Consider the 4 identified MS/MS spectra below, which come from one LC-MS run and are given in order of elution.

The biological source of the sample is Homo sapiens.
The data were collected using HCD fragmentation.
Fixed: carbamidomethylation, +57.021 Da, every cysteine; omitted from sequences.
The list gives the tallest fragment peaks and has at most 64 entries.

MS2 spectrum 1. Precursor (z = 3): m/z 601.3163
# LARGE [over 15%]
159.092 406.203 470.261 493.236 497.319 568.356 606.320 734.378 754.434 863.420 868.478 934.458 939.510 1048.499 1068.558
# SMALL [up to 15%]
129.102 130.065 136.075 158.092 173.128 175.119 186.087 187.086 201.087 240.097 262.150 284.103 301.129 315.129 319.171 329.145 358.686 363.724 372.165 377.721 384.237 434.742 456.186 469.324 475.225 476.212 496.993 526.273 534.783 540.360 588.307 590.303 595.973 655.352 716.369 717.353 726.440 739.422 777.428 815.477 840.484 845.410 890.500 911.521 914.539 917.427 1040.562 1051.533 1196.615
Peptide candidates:
1) RVGALAWNAEQLSSGSR (confident)
Formula: C76H124N26O25
Backbone bonds with an ion: 13 of 16
Precursor neutral mass: 1800.927 Da
Labelled peaks: 158.09 y1-NH3 | 159.09 imm W | 175.12 y1 | 186.09 NA internal | 201.09 AE internal | 262.15 y2 | 301.13 WN internal | 315.13 NAE internal | 319.17 y3 | 329.15 AEQ internal | 358.69 y7-H2O++ | 372.17 AWN internal | 377.72 b7++ | 384.24 b4 | 406.20 y4 | 434.74 b8++ | 469.32 a5 | 470.26 b9++ | 475.23 y5-H2O | 476.21 y5-NH3 | 493.24 y5 | 497.32 b5 | 526.27 b10-NH3++ | 534.78 b10++ | 540.36 a6 | 568.36 b6 | 588.31 y6-H2O | 590.30 b11-NH3++ | 606.32 y6 | 655.35 b12++ | 716.37 y7-H2O | 717.35 y7-NH3 | 726.44 a7 | 734.38 y7 | 754.43 b7 | 840.48 a8 | 845.41 y8-H2O | 863.42 y8 | 868.48 b8 | 911.52 a9 | 917.43 y9-NH3 | 934.46 y9 | 939.51 b9 | 1040.56 a10 | 1048.50 y10 | 1051.53 b10-NH3 | 1068.56 b10 | 1196.62 b11

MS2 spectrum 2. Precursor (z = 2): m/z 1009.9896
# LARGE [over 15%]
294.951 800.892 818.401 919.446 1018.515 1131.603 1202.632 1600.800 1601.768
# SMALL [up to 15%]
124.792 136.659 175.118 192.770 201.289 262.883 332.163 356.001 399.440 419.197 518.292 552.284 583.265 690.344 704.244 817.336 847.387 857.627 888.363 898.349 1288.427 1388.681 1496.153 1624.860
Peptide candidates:
1) LAM[Oxidation]SPDGEAIVTGAGDETLR (confident)
Formula: C83H139N23O33S
Backbone bonds with an ion: 11 of 19
Precursor neutral mass: 2017.965 Da
Labelled peaks: 175.12 y1 | 332.16 b3 | 419.20 b4 | 518.29 y4 | 690.34 y6 | 800.89 y16++ | 817.34 b8 | 818.40 y8 | 888.36 b9 | 919.45 y9 | 1018.52 y10 | 1131.60 y11 | 1202.63 y12 | 1388.68 y14 | 1600.80 y16

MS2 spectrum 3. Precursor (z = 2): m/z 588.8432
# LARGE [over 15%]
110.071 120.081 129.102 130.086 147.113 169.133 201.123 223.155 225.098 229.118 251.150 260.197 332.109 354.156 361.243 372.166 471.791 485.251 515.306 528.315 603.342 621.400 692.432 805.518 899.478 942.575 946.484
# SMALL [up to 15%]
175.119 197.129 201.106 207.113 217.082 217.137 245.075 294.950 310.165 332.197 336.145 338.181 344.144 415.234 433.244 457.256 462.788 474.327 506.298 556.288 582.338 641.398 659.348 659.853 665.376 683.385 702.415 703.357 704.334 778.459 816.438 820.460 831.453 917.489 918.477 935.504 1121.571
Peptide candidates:
1) FSHIAFLTIK (confident)
Formula: C58H89N13O13
Backbone bonds with an ion: 9 of 9
Precursor neutral mass: 1175.672 Da
Labelled peaks: 110.07 imm H | 120.08 imm F | 129.10 y1-H2O | 130.09 y1-NH3 | 147.11 y1 | 207.11 a2 | 223.16 HI-CO internal | 225.10 SH internal | 251.15 HI internal | 260.20 y2 | 332.20 IAF internal | 338.18 SHI internal | 354.16 b3-H2O | 361.24 y3 | 372.17 b3 | 433.24 AFLT internal | 457.26 a4 | 462.79 y8-H2O++ | 471.79 y8++ | 474.33 y4 | 485.25 b4 | 506.30 y9-H2O++ | 515.31 y9++ | 556.29 b5 | 621.40 y5 | 692.43 y6 | 703.36 b6 | 805.52 y7 | 816.44 b7 | 899.48 b8-H2O | 917.49 b8 | 942.58 y8

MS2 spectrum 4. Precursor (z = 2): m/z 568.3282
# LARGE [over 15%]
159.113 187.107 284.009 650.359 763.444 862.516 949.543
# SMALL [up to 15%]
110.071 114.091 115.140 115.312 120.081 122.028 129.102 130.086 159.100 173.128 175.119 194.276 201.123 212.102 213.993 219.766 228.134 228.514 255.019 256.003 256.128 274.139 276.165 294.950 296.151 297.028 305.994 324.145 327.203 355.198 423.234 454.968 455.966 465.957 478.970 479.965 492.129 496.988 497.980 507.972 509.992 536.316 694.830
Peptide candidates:
1) SVSVLNLFTR (confident)
Formula: C51H86N14O15
Backbone bonds with an ion: 8 of 9
Precursor neutral mass: 1134.642 Da
Labelled peaks: 120.08 imm F | 159.11 a2 | 175.12 y1 | 187.11 b2 | 228.13 LN internal | 256.13 b3-H2O | 274.14 b3 | 276.17 y2 | 327.20 VLN internal | 355.20 b4-H2O | 423.23 y3 | 536.32 y4 | 650.36 y5 | 763.44 y6 | 862.52 y7 | 949.54 y8